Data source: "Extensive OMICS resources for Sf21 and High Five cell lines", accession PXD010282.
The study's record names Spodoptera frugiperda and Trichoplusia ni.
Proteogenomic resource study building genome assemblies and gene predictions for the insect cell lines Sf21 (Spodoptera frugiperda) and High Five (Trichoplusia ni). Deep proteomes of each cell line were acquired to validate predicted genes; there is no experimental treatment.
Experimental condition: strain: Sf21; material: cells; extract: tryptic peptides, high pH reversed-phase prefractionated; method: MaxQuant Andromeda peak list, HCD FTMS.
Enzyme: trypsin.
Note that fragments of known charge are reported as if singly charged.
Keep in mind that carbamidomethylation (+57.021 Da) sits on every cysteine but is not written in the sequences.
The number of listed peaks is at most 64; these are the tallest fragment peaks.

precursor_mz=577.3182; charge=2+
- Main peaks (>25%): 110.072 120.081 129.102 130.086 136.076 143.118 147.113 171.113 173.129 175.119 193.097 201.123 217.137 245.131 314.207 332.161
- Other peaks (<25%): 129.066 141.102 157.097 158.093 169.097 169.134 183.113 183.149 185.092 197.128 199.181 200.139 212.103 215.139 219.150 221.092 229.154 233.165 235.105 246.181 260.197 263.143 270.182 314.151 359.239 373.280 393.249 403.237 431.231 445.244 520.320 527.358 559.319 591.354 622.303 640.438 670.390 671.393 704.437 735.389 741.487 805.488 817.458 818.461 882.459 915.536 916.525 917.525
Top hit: GYQTLAM[Oxidation]LLK
Confidence: firm, 99%
Competing matches: none found
Calculated mass: 1152.6213 Da
Matched intensity: 38%
Bonds covered: 8 of 9
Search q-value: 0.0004
Observed mass: 1152.622 Da
Order not shown by the fragments: G1-Y2
Assignments: {"y_1": 147.113, "y_2": 260.197, "y_3": 373.280, "y_4": 520.320, "y_5": 591.354, "y_6": 704.437, "y_7": 805.488, "b_2": 221.092, "y_1-H2O": 129.102, "y_1-NH3": 130.086, "y_5-CH4SO": 527.358, "y_6-CH4SO": 640.438, "y_7-CH4SO": 741.487, "y_8-H2O": 915.536, "y_8-NH3": 916.525, "a_2": 193.097, "internal LAM[Oxidation]": 332.161, "immonium Y": 136.076}